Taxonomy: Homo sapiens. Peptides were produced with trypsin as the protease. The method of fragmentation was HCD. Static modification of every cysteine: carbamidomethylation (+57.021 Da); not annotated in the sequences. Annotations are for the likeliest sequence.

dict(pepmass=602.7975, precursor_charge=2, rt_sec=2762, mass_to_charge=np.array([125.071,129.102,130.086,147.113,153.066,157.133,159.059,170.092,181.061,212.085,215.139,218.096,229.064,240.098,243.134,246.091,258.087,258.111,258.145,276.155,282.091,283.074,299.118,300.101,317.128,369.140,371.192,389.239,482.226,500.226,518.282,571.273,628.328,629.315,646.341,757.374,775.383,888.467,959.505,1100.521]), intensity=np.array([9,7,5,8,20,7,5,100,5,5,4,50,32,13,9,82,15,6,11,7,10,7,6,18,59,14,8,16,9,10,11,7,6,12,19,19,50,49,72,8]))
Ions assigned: 147.113: y(1) +K; 276.155: y(2) +E; 389.239: y(3) +L; 518.282: y(4) +E; 646.341: y(5) +Q; 775.383: y(6) +Q(+0.98); 888.467: y(7) +I; 959.505: y(8) +A; 246.091: b(2) +NM; 317.128: b(3) +A; 129.102: y(1)-H2O; 130.086: y(1)-NH3; 258.145: y(2)-H2O; 628.328: y(5)-H2O; 629.315: y(5)-NH3; 757.374: y(6)-H2O; 229.064: b(2)-NH3; 299.118: b(3)-H2O; 300.101: b(3)-NH3; 218.096: a(2); 215.139: internal IQ(+0.98)-CO; 243.134: internal IQ(+0.98); 258.111: internal Q(+0.98)Q; 371.192: internal IQ(+0.98)Q
Top candidate: NMAIQ(+0.98)QELEK
Match confidence: 99%
Modifications: deamidation on Q5; Calculated mass: 1203.5805 Da; Order not fixed by the main ion series: N1-M2